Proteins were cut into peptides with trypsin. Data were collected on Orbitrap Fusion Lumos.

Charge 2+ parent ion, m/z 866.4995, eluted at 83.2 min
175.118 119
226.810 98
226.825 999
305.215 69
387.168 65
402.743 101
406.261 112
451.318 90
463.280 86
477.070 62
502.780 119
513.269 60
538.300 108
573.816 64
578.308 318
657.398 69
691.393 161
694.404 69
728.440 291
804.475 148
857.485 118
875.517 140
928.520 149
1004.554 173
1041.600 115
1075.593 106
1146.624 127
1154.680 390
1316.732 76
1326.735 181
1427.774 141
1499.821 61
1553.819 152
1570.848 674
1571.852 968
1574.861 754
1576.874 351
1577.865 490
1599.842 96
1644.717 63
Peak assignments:
175.118,y1+
305.215,cleaved tag
406.261,b1+
463.280,b2+
578.308,b3+
657.398,y6+
691.393,b4+
728.440,y7+
804.475,b5+
857.485,y8+
875.517,b6+
928.520,y9+
1004.554,b7+
1041.600,y10+
1075.593,b8+
1146.624,b9+
1154.680,y11+
1316.732,b11+
1326.735,y13+
Proposed peptide: [TMTpro]-TGDILAEAALGLQR
Conf.: very strong
Mods: a TMTpro tag on the N-terminus
Formula: C69[13C]7H131N19[15N]2O24
Mass error: -0.4 ppm
Share of listed intensity explained: 35%
Cleavages seen: 11 of 13
Measured neutral mass: 1730.984 Da
Residues whose order the peaks leave open: L10-G11, L12-Q13